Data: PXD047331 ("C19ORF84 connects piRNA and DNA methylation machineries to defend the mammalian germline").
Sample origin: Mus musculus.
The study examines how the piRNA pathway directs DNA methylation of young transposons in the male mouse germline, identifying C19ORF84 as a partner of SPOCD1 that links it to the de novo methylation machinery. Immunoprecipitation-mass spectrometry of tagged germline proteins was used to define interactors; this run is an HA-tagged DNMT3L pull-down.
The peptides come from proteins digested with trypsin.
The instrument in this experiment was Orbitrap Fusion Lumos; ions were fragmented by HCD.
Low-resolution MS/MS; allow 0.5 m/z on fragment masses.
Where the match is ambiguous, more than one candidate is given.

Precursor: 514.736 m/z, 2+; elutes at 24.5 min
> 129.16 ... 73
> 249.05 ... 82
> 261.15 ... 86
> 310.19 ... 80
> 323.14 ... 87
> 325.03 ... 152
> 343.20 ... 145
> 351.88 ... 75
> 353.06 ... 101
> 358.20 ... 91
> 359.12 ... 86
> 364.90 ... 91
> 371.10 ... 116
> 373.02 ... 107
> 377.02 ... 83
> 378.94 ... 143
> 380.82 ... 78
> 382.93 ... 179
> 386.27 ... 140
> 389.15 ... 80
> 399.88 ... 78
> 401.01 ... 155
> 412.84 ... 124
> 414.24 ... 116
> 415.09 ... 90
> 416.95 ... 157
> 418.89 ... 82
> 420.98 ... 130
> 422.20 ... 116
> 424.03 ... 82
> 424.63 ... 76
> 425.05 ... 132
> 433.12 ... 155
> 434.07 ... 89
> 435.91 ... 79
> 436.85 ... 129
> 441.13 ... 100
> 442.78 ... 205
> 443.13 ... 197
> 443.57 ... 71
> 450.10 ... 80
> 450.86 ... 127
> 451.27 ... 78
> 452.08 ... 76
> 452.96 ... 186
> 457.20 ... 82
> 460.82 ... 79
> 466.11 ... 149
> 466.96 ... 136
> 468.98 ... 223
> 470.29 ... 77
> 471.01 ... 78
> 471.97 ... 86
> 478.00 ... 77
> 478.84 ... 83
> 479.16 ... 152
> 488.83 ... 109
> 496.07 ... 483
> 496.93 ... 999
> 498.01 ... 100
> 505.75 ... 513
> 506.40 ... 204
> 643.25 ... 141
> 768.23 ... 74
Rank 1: [Gln->pyro-Glu]-QHHSSAHNK
Confidence in the match: 90%
Modifications: cyclisation to pyroglutamate on the N-terminus
Formula: C42H61N17O14
Monoisotopic mass: 1027.4584 Da
Explained intensity: 14%
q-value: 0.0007
Order taken from the database: Q1-H2, S4-H7, N8-K9
Assignments:
> 129.16 ... 73 y1-H2O+
> 249.05 ... 82 b2+
> 261.15 ... 86 y2+
> 310.19 ... 80 n/a
> 323.14 ... 87 n/a
> 325.03 ... 152 n/a
> 343.20 ... 145 n/a
> 351.88 ... 75 n/a
> 353.06 ... 101 n/a
> 358.20 ... 91 a3+
> 359.12 ... 86 n/a
> 364.90 ... 91 n/a
> 371.10 ... 116 n/a
> 373.02 ... 107 n/a
> 377.02 ... 83 n/a
> 378.94 ... 143 n/a
> 380.82 ... 78 n/a
> 382.93 ... 179 n/a
> 386.27 ... 140 b3+
> 389.15 ... 80 n/a
> 399.88 ... 78 n/a
> 401.01 ... 155 n/a
> 412.84 ... 124 n/a
> 414.24 ... 116 n/a
> 415.09 ... 90 n/a
> 416.95 ... 157 n/a
> 418.89 ... 82 n/a
> 420.98 ... 130 n/a
> 422.20 ... 116 n/a
> 424.03 ... 82 n/a
> 424.63 ... 76 n/a
> 425.05 ... 132 n/a
> 433.12 ... 155 n/a
> 434.07 ... 89 n/a
> 435.91 ... 79 n/a
> 436.85 ... 129 n/a
> 441.13 ... 100 n/a
> 442.78 ... 205 n/a
> 443.13 ... 197 n/a
> 443.57 ... 71 n/a
> 450.10 ... 80 n/a
> 450.86 ... 127 n/a
> 451.27 ... 78 n/a
> 452.08 ... 76 n/a
> 452.96 ... 186 n/a
> 457.20 ... 82 n/a
> 460.82 ... 79 n/a
> 466.11 ... 149 n/a
> 466.96 ... 136 n/a
> 468.98 ... 223 n/a
> 470.29 ... 77 n/a
> 471.01 ... 78 n/a
> 471.97 ... 86 n/a
> 478.00 ... 77 n/a
> 478.84 ... 83 n/a
> 479.16 ... 152 n/a
> 488.83 ... 109 n/a
> 496.07 ... 483 n/a
> 496.93 ... 999 n/a
> 498.01 ... 100 n/a
> 505.75 ... 513 parent-H2O++
> 506.40 ... 204 n/a
> 643.25 ... 141 y6+
> 768.23 ... 74 b7+